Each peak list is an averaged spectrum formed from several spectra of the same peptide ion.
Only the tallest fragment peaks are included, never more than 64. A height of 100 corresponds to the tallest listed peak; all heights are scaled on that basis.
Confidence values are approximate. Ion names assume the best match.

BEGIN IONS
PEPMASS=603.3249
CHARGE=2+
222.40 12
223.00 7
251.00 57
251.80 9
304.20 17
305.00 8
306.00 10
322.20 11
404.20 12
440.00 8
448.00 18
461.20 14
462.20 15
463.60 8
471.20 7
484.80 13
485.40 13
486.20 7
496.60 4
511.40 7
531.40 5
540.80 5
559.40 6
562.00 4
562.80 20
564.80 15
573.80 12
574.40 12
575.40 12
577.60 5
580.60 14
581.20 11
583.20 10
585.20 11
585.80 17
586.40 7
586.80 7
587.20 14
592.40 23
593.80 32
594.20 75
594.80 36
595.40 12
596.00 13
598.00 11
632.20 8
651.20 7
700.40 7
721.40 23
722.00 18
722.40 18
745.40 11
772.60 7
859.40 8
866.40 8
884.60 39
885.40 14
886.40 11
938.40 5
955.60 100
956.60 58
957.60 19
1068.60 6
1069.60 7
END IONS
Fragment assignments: 404.20 (y3), 461.20 (y4), 574.40 (y5), 721.40 (y6), 884.60 (y7), 955.60 (y8), 1068.60 (y9), 251.00 (b2), 322.20 (b3), 485.40 (b4), 632.20 (b5), 745.40 (b6), 866.40 (y7-H2O), 938.40 (y8-NH3), 304.20 (b3-H2O), 223.00 (a2), 594.20 (p-H2O++), 956.60 (y8 iso1)
Best hit: HLAYFIGTQR
Confidence: 99%
Modified residues: none
Chemical formula: C56H84N16O14
Monoisotopic mass: 1204.6353 Da
Explained intensity: 47%

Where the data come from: Taxon: Danio rerio. Fragmentation type: CID. MS2 resolution: low (0.5 m/z tolerance).